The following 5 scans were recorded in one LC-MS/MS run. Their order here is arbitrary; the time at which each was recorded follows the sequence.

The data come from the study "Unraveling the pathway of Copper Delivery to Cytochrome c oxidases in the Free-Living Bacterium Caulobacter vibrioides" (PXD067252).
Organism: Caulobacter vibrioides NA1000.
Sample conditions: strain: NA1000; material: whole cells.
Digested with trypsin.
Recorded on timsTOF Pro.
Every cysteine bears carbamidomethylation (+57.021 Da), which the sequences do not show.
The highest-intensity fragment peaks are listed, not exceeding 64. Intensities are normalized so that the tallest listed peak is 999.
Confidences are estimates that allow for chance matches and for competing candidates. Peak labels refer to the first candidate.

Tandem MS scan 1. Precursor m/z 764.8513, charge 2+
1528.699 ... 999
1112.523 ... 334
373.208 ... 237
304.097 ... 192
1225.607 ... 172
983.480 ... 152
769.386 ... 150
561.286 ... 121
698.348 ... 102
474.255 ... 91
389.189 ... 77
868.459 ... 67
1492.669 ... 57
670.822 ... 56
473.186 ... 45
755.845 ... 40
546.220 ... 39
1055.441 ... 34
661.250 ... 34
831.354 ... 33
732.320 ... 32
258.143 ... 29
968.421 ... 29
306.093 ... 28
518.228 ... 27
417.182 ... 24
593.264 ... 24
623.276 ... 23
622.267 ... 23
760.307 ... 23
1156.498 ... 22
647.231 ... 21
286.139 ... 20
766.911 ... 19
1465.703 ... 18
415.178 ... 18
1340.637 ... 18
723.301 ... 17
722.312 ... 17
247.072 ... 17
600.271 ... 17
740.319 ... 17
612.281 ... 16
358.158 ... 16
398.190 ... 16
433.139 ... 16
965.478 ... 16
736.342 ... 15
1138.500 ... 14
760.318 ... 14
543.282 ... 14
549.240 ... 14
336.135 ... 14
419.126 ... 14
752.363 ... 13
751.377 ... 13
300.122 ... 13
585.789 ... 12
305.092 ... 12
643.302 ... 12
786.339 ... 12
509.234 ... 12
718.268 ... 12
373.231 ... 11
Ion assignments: 373.21 y3+ +PEK | 474.26 y4+ +T | 561.29 y5+ +S | 698.35 y6+ +H | 769.39 y7+ +A | 868.46 y8+ +V | 983.48 y9+ +D | 1112.52 y10+ +E | 1225.61 y11+ +I | 1340.64 y12+ +D | 670.82 y12++ | 736.34 y13++ +M | 304.10 b3+ +GMD | 417.18 b4+ +I | 546.22 b5+ +E | 661.25 b6+ +D | 760.32 b7+ +V | 831.35 b8+ +A | 968.42 b9+ +H | 1055.44 b10+ +S | 1156.50 b11+ +T | 258.14 y2-H2O+ | 543.28 y5-H2O+ | 751.38 y7-H2O+ | 752.36 y7-NH3+ | 965.48 y9-H2O+ | 389.19 a4+ | 518.23 a5+ | 732.32 a7+ | 755.85 p-H2O++ | 1528.70 p+ | 286.14 internal-DVA | 473.19 internal-DIED
Shortlist:
- GMDIEDVAHSTPEK | firm
RT: 34.6 min

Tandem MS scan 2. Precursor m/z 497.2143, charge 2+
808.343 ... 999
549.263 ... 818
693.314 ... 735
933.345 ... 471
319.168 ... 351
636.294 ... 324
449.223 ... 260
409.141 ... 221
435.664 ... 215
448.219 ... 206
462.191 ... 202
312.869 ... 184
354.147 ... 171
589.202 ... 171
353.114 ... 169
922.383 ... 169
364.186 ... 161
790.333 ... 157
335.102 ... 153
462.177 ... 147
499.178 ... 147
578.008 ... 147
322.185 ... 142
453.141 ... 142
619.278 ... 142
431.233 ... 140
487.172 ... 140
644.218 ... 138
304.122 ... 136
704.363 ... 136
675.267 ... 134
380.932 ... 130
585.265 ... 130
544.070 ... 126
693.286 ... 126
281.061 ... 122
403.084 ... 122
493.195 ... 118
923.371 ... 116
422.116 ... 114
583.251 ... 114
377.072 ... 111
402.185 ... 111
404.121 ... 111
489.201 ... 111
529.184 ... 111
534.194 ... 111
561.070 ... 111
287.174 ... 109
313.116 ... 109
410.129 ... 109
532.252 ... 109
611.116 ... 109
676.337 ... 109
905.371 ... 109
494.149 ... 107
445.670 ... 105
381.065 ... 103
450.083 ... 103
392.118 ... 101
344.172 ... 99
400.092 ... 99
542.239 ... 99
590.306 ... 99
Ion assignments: 319.17 y3+ +GSR | 448.22 y4+ +E | 549.26 y5+ +T | 636.29 y6+ +S | 693.31 y7+ +G | 808.34 y8+ +N[+0.9840] | 922.38 y9+ +N | 675.27 b7+ | 619.28 y6-NH3+ | 790.33 y8-H2O+ | 905.37 y9-NH3+ | 529.18 b6-NH3+
Shortlist:
- ANN[+0.9840]GSTEGSR | firm
RT: 1.5 min

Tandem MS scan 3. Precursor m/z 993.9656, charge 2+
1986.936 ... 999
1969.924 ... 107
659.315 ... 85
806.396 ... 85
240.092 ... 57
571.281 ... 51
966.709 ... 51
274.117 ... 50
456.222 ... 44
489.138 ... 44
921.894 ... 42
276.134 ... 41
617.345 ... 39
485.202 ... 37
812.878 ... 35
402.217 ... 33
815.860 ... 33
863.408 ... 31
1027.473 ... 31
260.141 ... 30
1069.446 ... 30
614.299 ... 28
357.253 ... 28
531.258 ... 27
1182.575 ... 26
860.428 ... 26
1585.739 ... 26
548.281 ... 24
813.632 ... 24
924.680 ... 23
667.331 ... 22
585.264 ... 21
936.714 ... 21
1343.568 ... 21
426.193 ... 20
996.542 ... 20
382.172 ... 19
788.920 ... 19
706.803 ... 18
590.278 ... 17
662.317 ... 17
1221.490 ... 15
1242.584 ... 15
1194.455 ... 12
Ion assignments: 357.25 y3+ +IPK | 617.35 y5+ +MQ[+0.9840] | 860.43 y7+ +NE | 1585.74 y13+ | 274.12 b3+ +AAM | 402.22 b4+ +K | 531.26 b5+ +E | 659.32 b6+ +Q | 806.40 b7+ +F | 863.41 b8+ +G | 815.86 b14++
Shortlist:
- AAMKEQFGYTNEMQ[+0.9840]IPK | good
- AAMKEQFGYTN[+0.9840]EMQIPK | speculative
Same sequence; the site is what is uncertain.
RT: 33.6 min

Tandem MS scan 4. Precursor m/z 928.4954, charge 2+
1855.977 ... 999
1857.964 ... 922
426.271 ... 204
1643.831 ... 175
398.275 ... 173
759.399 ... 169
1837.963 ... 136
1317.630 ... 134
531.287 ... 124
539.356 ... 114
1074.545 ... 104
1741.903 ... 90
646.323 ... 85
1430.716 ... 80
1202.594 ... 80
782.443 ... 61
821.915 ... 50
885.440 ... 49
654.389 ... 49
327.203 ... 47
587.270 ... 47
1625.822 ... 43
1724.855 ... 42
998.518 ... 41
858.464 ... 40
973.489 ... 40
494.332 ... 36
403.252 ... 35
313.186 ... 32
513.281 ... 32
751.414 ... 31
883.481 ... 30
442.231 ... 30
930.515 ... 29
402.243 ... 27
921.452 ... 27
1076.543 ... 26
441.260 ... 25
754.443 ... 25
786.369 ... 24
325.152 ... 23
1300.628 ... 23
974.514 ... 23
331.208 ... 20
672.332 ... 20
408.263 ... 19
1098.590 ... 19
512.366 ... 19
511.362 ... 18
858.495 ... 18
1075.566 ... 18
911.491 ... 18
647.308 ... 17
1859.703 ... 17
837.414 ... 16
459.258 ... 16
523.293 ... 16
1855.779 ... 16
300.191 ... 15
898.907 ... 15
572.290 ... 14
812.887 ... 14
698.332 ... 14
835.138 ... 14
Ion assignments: 331.21 y3+ +GVR | 402.24 y4+ +A | 531.29 y5+ +E | 646.32 y6+ +D | 759.40 y7+ +L | 858.46 y8+ +V | 973.49 y9+ +N[+0.9840] | 1074.55 y10+ +T | 1202.59 y11+ +Q | 1317.63 y12+ +D | 1430.72 y13+ +L | 1643.83 y16+ +GGV | 327.20 b4+ | 426.27 b5+ +V | 539.36 b6+ +L | 654.39 b7+ +D | 782.44 b8+ +Q | 883.48 b9+ +T | 998.52 b10+ +N[+0.9840] | 513.28 y5-H2O+ | 1625.82 y16-H2O+ | 1724.86 y17-H2O+ | 408.26 b5-H2O+ | 398.28 a5+ | 511.36 a6+ | 754.44 a8+ | 1855.98 p+ | 313.19 internal-VGGV
Shortlist:
- IVGGVLDQTN[+0.9840]VLDEAGVR | firm
RT: 39.8 min

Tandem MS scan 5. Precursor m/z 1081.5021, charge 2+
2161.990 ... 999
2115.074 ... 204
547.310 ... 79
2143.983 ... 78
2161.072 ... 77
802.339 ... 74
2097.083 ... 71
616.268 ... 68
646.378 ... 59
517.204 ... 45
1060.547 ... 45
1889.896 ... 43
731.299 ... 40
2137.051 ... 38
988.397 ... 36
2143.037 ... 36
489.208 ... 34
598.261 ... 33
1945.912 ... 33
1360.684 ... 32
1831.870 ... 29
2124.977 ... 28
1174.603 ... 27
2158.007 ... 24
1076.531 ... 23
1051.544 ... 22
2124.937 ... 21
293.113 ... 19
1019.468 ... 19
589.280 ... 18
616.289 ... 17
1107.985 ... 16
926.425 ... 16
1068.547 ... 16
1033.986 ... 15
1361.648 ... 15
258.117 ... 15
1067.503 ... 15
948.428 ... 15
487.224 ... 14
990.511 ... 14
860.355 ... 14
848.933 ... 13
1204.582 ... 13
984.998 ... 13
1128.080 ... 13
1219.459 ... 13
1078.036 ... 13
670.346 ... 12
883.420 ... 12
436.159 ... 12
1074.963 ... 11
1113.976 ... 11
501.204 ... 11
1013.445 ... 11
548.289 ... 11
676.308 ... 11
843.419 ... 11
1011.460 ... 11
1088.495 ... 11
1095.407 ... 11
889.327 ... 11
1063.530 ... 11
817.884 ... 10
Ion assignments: 547.31 y5+ | 646.38 y6+ +V | 1060.55 y10+ | 1174.60 y11+ +N | 1831.87 y17+ | 1945.91 y19+ +GG | 517.20 b5+ | 616.27 b6+ +V | 731.30 b7+ +D | 802.34 b8+ +A | 988.40 b10+ +GE | 598.26 b6-H2O+ | 489.21 a5+ | 2161.99 p+
Shortlist:
- TDGGWVDAGENDN[+0.9840]AIVGTIEK | good
- TDGGWVDAGEN[+0.9840]DNAIVGTIEK | speculative
Same sequence; the site is what is uncertain.
RT: 38.4 min